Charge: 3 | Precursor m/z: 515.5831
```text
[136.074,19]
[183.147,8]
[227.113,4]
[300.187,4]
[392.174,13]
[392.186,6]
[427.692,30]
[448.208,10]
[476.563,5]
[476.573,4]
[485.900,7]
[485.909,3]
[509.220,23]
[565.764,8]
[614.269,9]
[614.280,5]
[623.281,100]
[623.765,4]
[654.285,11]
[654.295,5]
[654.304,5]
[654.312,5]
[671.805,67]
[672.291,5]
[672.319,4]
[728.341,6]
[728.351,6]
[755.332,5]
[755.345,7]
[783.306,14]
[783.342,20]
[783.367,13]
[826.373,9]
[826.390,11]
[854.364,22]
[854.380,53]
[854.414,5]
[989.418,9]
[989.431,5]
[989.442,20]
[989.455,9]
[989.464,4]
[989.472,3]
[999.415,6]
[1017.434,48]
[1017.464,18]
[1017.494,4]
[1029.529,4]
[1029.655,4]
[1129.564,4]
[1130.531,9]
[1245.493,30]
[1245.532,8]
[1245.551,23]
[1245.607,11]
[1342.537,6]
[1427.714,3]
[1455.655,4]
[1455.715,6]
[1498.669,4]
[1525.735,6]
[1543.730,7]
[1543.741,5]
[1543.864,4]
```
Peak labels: 300.187 -> y3 +PIA, 654.295 -> b6, 783.342 -> b7 +E, 392.174 -> b7++, 854.380 -> b8 +A, 427.692 -> b8++, 1017.434 -> b9 +Y, 509.220 -> b9++, 1130.531 -> b10 +I, 565.764 -> b10++, 1245.551 -> b11 +D, 623.281 -> b11++, 671.805 -> b12++ +P, 1455.715 -> b13 +I, 728.351 -> b13++, 227.113 -> b2-NH3, 999.415 -> b9-H2O, 614.269 -> b11-H2O++, 755.345 -> a7, 989.442 -> a9, 136.074 -> imm. Y
First choice: SRHGSEEAYIDPIA [near certain, 99%]
Monoisotopic mass: 1543.7267 Da
Mass error: +0.5 ppm
Explained intensity: 60%
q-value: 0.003
Species: Homo sapiens
Neutral mass: 1543.727 Da
Residues the ladder does not order: S1-E6

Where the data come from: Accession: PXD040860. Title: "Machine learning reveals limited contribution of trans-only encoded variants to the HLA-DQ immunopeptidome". In terms of species, the sample is from Homo sapiens. Conditions of this sample: run type: fraction series; material: HLA-homozygous B lymphoblastoid cells; medium: RPMI with 15% fetal bovine serum and sodium pyruvate; extract: HLA-DQ-bound peptides (SPVL3 antibody affinity eluate); fraction: RP-HPLC fraction 19. The experiment did not involve protease digestion of the sample. Measured on TripleTOF 5600.